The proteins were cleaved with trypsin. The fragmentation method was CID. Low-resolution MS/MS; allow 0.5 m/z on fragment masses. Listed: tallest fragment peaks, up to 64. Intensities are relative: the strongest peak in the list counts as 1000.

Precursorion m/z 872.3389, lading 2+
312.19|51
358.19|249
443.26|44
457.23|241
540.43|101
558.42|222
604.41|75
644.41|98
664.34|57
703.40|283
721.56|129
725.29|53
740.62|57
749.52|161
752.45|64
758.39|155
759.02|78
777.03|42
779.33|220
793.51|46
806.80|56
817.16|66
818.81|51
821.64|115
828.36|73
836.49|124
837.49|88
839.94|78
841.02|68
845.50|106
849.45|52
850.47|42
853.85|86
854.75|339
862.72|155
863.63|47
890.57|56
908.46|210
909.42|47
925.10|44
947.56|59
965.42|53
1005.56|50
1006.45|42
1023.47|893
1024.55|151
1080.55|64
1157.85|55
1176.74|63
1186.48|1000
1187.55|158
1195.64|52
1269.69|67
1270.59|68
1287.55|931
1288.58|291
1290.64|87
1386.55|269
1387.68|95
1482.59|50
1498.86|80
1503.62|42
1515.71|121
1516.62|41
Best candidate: DIEVTYDEDDDGDDK [very high]
Theoretical neutral mass: 1742.6643 Da
Precursor error: -0.6 ppm
Explained intensity: 74%
Bond coverage: 10 of 14
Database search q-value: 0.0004
Protein's organism: Butyrivibrio fibrisolvens
Neutral mass: 1742.663 Da
Stretches of unproven order: D1-I2, D11-D13, D14-K15
Peak annotations: 358.19 is b3, 457.23 is b4, 540.43 is b5-H2O, 558.42 is b5, 644.41 is y11++, 664.34 is y6, 703.40 is b6-H2O, 721.56 is b6, 749.52 is y13-H2O++, 758.39 is y13++, 779.33 is y7, 836.49 is b7, 908.46 is y8, 909.42 is y8 iso1, 947.56 is b8-H2O, 965.42 is b8, 1005.56 is y9-H2O, 1023.47 is y9, 1024.55 is y9 iso1, 1080.55 is b9, 1186.48 is y10, 1187.55 is y10 iso1, 1195.64 is b10, 1269.69 is y11-H2O, 1270.59 is y11-NH3, 1287.55 is y11, 1288.58 is y11 iso1, 1386.55 is y12, 1387.68 is y12 iso1, 1482.59 is b13, 1515.71 is y13, 1516.62 is y13 iso1